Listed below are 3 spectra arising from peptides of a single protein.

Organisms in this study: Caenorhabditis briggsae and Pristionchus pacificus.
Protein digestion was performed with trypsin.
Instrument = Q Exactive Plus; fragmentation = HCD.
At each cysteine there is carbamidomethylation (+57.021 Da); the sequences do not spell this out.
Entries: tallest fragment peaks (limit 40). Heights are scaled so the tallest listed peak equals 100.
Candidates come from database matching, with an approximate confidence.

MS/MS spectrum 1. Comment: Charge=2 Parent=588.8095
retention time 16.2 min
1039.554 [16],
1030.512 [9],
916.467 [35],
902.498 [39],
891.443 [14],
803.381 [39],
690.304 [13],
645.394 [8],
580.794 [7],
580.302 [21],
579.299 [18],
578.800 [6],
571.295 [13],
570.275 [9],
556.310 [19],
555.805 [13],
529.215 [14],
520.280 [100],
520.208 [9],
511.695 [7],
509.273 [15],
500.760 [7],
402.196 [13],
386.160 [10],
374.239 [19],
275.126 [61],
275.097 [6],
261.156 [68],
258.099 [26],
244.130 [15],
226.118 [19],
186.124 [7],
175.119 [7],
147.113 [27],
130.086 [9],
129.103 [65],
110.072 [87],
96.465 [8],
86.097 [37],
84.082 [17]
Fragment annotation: 147.11 y1 | 261.16 y2 | 374.24 y3 | 645.39 y6 | 902.50 y8 | 1039.55 y9 | 520.28 y9++ | 275.13 b2 | 690.30 b6 | 803.38 b7 | 402.20 b7++ | 916.47 b8 | 1030.51 b9 | 129.10 y1-H2O | 130.09 y1-NH3 | 244.13 y2-NH3 | 386.16 b3-H2O | 580.30 precursor-NH3++ | 84.08 imm K-NH3 | 86.10 imm L/I | 110.07 imm H
Peptide: HHEQTGLINK
Match confidence: confident

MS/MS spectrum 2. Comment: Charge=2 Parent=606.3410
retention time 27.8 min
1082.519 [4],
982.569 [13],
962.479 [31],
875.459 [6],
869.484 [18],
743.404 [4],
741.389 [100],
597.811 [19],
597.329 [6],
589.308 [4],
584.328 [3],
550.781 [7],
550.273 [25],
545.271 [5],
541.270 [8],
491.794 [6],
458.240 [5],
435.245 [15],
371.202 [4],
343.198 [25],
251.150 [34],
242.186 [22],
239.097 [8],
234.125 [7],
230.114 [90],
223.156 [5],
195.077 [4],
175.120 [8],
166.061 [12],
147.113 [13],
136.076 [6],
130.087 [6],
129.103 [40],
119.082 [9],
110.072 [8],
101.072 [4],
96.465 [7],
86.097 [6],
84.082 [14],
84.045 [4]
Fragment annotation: 175.12 y1 | 458.24 y4 | 545.27 y5 | 741.39 y7 | 371.20 y7++ | 869.48 y8 | 435.25 y8++ | 982.57 y9 | 491.79 y9++ | 230.11 b2 | 343.20 b3 | 597.33 precursor-H2O++ | 242.19 internal IK | 84.05 imm E-H2O | 84.08 imm K-NH3 | 86.10 imm L/I | 101.07 imm Q
Peptide: TQIKPVSPGER
Match confidence: confident

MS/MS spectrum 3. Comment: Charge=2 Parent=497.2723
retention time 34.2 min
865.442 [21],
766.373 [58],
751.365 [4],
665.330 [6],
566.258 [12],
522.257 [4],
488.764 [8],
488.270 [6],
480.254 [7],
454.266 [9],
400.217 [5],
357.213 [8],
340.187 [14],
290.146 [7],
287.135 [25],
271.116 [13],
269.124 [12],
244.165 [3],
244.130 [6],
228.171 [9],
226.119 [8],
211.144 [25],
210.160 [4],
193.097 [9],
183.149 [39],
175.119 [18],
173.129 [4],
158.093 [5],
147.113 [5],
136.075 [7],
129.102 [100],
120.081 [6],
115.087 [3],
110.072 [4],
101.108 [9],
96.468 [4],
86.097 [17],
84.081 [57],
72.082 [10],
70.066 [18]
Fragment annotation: 175.12 y1 | 290.15 y2 | 566.26 y4 | 665.33 y5 | 766.37 y6 | 865.44 y7 | 228.17 b2 | 158.09 y1-NH3 | 210.16 b2-H2O | 211.14 b2-NH3 | 101.11 a1 | 488.27 precursor-H2O++ | 488.76 precursor-NH3++ | 72.08 imm V | 84.08 imm K-NH3 | 120.08 imm F
Peptide: KVTVFEDR
Match confidence: confident

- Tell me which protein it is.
  Uncharacterized protein (WBGene00281265, A0A2A6BHI7, Pristionchus pacificus).

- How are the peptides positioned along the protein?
  KVTVFEDR (34-41), TQIKPVSPGER (441-451), HHEQTGLINK (472-481).

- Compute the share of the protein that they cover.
  The peptides include 29 of the 1107 residues of the protein (3%).